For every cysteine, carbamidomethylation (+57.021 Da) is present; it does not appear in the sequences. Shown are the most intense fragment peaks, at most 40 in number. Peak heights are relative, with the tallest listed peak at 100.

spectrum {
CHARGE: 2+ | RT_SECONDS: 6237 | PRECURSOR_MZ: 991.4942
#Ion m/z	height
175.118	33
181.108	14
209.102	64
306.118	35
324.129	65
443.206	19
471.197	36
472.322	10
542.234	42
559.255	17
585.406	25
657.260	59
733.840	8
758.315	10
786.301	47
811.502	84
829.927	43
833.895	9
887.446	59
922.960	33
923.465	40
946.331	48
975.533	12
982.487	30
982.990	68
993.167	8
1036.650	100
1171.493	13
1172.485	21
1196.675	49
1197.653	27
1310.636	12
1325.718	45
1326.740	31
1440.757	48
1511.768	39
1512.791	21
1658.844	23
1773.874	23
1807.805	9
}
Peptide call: HADFADECPKPELLAIR (high)
Modified residues: only the fixed ones | Molecular formula: C87H136N24O27S | Explained intensity: 81% | Bonds covered: 12 of 16 | Protein match: Ran-specific GTPase-activating protein (RANBP1, P43487) | Location: 125-141 | Taxon: Homo sapiens | Measured neutral mass: 1980.974 Da | Order not fixed by the main ion series: P9-K10, P11-E12, L14-I16
Peak identities: 1036.650 is y9, 811.502 is y7, 982.990 is precursor-H2O^2 isotope, 324.129 is b3, 209.102 is b2, 887.446 is y15^2, 657.260 is b6, 1196.675 is y10, 946.331 is b8, 1440.757 is y12, 786.301 is b7, 1325.718 is y11, 829.927 is y14^2, 542.234 is b5, 923.465 is y16^2 isotope, 471.197 is b4, 306.118 is b3-H2O, 175.118 is y1, 922.960 is y16^2, 982.487 is precursor-H2O^2, 585.406 is y5, 1773.874 is y15, 1658.844 is y14, 181.108 is a2, 472.322 is y4

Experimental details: Species sampled: Homo sapiens. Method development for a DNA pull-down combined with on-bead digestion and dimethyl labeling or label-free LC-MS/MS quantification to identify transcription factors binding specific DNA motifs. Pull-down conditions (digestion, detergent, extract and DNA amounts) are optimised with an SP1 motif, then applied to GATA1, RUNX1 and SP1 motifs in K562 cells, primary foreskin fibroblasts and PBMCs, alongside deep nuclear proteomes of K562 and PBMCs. The sample: strain: K562; treatment: none (nuclear proteome); extract: nuclear extract, FASP digest; method: label-free, SAX fractionation; fraction: SAX pH 6. Fragmentation: HCD.